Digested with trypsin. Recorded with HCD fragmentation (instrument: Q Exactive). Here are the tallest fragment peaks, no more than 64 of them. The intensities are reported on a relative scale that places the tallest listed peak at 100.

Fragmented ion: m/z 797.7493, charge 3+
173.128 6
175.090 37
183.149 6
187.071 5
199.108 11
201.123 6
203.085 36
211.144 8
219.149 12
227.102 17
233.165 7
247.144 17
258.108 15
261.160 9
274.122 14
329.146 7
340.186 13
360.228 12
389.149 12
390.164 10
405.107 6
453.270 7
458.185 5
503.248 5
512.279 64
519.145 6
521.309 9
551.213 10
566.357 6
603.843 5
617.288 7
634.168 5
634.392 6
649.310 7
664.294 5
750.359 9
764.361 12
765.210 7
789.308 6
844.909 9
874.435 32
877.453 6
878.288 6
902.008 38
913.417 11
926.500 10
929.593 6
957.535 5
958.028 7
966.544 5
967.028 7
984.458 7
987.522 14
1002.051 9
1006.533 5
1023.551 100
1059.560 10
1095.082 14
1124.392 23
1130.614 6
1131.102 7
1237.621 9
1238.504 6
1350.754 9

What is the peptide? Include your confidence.
* MAADAEPLEILLHLPLLC[Carbamidomethyl]EDK, firm

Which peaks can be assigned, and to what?
175.090 a2, 203.085 b2, 258.108 int. AAD, 274.122 b3, 329.146 int. AADA, 340.186 int. EPL, 389.149 b4, 405.107 int. C[Carbamidomethyl]ED, 453.270 int. PLEI, 551.213 y4, 566.357 int. PLEIL, 664.294 y5, 874.435 y7, 902.008 y15++, 957.535 y16-H2O++, 958.028 y16-NH3++, 987.522 y8, 1002.051 y17++, 1059.560 y18++, 1095.082 y19++, 1350.754 y11

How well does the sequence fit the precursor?
The theoretical value, m/z 797.7481, yields a relative error of +1.5 ppm.

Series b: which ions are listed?
b2, b3 and b4.

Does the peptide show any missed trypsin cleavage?
No.

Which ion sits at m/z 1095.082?
m/z 1095.082 represents y19++, namely the last 19 residues (ADAEPLEILLHLPLLCEDK), charge 2+.